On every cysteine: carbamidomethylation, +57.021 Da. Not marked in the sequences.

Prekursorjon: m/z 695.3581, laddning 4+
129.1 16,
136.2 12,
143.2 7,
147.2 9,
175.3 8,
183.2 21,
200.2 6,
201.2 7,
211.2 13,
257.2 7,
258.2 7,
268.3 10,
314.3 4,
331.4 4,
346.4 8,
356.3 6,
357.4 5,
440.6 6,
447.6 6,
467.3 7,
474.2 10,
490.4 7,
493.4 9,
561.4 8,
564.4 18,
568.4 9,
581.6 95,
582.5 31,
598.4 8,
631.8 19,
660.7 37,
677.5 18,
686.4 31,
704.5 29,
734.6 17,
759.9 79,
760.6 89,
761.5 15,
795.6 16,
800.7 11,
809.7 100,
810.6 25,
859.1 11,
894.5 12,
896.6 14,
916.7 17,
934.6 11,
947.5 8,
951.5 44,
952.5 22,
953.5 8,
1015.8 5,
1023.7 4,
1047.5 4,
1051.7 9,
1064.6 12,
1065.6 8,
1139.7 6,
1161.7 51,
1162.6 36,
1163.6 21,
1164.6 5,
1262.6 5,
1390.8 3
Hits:
* KESSFYGGHGIVGAQVPLGCGIAFAQK (confidence 99%)
Elemental formula: C125H192N34O36S; Theoretical neutral mass: 2777.3959 Da; Residues the ladder does not order: K1-V12, G13-A14, A25-Q26
Peak labels:
129.1 16 <y1-H2O>,
136.2 12 <imm Y>,
143.2 7 <none>,
147.2 9 <y1>,
175.3 8 <none>,
183.2 21 <none>,
200.2 6 <none>,
201.2 7 <none>,
211.2 13 <none>,
257.2 7 <y2-H2O>,
258.2 7 <none>,
268.3 10 <none>,
314.3 4 <none>,
331.4 4 <none>,
346.4 8 <y3>,
356.3 6 <none>,
357.4 5 <none>,
440.6 6 <none>,
447.6 6 <none>,
467.3 7 <none>,
474.2 10 <none>,
490.4 7 <none>,
493.4 9 <y4>,
561.4 8 <b5-H2O>,
564.4 18 <y5>,
568.4 9 <none>,
581.6 95 <y11++>,
582.5 31 <none>,
598.4 8 <none>,
631.8 19 <b12++>,
660.7 37 <b13++ or y20+++>,
677.5 18 <y6>,
686.4 31 <none>,
704.5 29 <none>,
734.6 17 <y7>,
759.9 79 <b15++>,
760.6 89 <none>,
761.5 15 <none>,
795.6 16 <none>,
800.7 11 <b16-H2O++>,
809.7 100 <b16++>,
810.6 25 <none>,
859.1 11 <none>,
894.5 12 <y8>,
896.6 14 <none>,
916.7 17 <none>,
934.6 11 <none>,
947.5 8 <none>,
951.5 44 <y9>,
952.5 22 <y9 isotope>,
953.5 8 <none>,
1015.8 5 <none>,
1023.7 4 <none>,
1047.5 4 <y10-NH3>,
1051.7 9 <b21++>,
1064.6 12 <y10>,
1065.6 8 <y10 isotope>,
1139.7 6 <none>,
1161.7 51 <y11>,
1162.6 36 <y11 isotope>,
1163.6 21 <none>,
1164.6 5 <none>,
1262.6 5 <b12>,
1390.8 3 <b14>

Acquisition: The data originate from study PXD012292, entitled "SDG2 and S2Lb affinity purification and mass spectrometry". The sample derives from Arabidopsis thaliana. Sample details: material: seedlings; time: 10 days old. Proteins were cut into peptides with trypsin. The measurements were made on Orbitrap Fusion. Fragment tolerance: 0.5 m/z.